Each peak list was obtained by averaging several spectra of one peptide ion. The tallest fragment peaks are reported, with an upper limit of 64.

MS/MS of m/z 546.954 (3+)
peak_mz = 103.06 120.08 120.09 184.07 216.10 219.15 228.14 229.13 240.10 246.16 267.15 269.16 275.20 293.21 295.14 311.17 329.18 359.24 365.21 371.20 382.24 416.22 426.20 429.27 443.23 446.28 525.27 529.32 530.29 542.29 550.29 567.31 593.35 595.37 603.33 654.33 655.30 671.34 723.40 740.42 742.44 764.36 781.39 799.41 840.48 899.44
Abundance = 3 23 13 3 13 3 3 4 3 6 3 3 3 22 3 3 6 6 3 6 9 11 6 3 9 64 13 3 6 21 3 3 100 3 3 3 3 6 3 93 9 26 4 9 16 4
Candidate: TNLNVEQ(deam)VFFSIAR [90%]; else TNLN(deam)VEQVFFSIAR [5%]
Localization is not certain.
Share of listed intensity explained: 69% | Order taken from the database: T1-N2, Q7-V8, A13-R14
Matched peaks for the leading candidate:
- y2, 246.16
- y3, 359.24
- y4, 446.28
- y5, 593.35
- y6, 740.42
- b2, 216.10
- b3, 329.18
- b4, 443.23
- b5, 542.29
- b6, 671.34
- b8, 899.44
- y2-17, 229.13
- y6-17, 723.40
- b3-18, 311.17
- b4-17, 426.20
- b5-17, 525.27
- b6-17, 654.33
- internal-NL, 228.14
- internal-FF-28, 267.15
- internal-FF, 295.14
- immonium F, 120.08

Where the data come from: The sample was taken from Zea mays. Fragmentation | CID.